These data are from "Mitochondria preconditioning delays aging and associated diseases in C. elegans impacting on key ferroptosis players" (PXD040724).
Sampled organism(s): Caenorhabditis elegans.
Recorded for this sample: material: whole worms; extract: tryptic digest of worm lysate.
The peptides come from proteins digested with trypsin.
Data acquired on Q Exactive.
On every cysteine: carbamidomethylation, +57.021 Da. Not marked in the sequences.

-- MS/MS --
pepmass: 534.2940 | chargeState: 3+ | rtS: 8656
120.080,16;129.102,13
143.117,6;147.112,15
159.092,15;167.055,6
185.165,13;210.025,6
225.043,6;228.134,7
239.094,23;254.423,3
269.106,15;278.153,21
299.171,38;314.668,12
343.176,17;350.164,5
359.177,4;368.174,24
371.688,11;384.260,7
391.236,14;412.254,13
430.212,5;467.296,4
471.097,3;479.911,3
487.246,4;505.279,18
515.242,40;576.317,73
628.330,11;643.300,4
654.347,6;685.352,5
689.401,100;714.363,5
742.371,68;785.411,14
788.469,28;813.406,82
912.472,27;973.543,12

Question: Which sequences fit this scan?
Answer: HMVFLGGAVLANLMK, probability 0.99

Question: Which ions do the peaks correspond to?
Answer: y6+ at 689.401 | b8+ at 813.406 | y5+ at 576.317 | b7+ at 742.371 | b4+ at 515.242 | internal LAN at 299.171 | y7+ at 788.469 | b9+ at 912.472 | b3+ at 368.174 | y2+ at 278.153 | y4+ at 505.279 | b6++ at 343.176 | immonium F at 120.080 | b2+ at 269.106 | y1+ at 147.112 | a8+ at 785.411 | y3+ at 391.236 | y1-H2O+ at 129.102 | internal LANL at 412.254 | y10+ at 973.543 | b5++ at 314.668 | b7++ at 371.688 | b5+ at 628.330 | internal NL at 228.134 | b6+ at 685.352 | b3-H2O+ at 350.164 | internal ANLM at 430.212 | a4+ at 487.246 | internal NLM at 359.177

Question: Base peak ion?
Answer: Peak m/z 689.401 -> y6+: the last 6 residues (LANLMK), charge 1+.

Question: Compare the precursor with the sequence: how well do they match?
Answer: Calculated m/z 534.2949 implies an error of -1.7 ppm.